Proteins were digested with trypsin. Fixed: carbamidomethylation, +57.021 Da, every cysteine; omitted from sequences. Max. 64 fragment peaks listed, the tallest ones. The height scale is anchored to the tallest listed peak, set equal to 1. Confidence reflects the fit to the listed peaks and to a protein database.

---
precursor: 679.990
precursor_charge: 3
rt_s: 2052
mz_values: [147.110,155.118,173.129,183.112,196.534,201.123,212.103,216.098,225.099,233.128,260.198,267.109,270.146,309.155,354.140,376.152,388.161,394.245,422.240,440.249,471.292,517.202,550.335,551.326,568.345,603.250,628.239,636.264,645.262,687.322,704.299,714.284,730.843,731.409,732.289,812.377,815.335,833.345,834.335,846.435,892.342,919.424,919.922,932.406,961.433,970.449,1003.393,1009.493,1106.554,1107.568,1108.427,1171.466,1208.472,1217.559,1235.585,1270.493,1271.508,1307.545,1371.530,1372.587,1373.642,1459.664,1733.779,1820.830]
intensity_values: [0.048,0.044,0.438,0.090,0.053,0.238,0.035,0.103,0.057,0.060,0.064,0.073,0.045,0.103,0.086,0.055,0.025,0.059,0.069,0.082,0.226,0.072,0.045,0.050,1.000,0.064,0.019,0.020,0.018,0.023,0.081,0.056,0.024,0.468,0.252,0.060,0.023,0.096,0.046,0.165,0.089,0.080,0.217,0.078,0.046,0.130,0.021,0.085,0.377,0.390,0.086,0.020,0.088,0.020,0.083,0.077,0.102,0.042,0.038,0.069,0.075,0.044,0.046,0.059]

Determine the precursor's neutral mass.
Multiplying (m/z − 1.00728) by 3 gives a neutral mass of 2036.948 Da.

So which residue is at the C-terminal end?
K, that is, lysine.

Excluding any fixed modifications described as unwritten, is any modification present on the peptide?
None to report.

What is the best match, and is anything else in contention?
VTSQYSHEPYDYPPNIK (prob. 99%)

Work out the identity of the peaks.
147.11: y(1)
173.13: a(2)
183.11: b(2)-H2O
201.12: b(2)
212.10: internal-PN
216.10: internal-SQ
225.10: internal-SH
260.20: y(2)
267.11: internal-HE
270.15: b(3)-H2O
309.16: internal-PPN
354.14: internal-SHE
376.15: internal-PYD
388.16: internal-YSH
422.24: internal-PPNI
471.29: y(4)
517.20: internal-YSHE
551.33: y(5)-NH3
568.35: y(5)
636.26: internal-PYDYP
731.41: y(6)
846.44: y(7)
919.42: y(15)^2+
932.41: b(8)
961.43: y(16)-NH3^2+
1009.49: y(8)
1106.55: y(9)
1235.59: y(10)
1307.55: b(11)
1459.66: y(12)
1733.78: y(14)-NH3
1820.83: y(15)-NH3

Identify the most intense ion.
Identity of m/z 568.345: y(5) - the last 5 residues (PPNIK), charge 1+.

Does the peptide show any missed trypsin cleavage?
None were missed.

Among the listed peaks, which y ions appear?
y1, y2, y4, y5, y6, y7, y8, y9, y10, y12 and y15.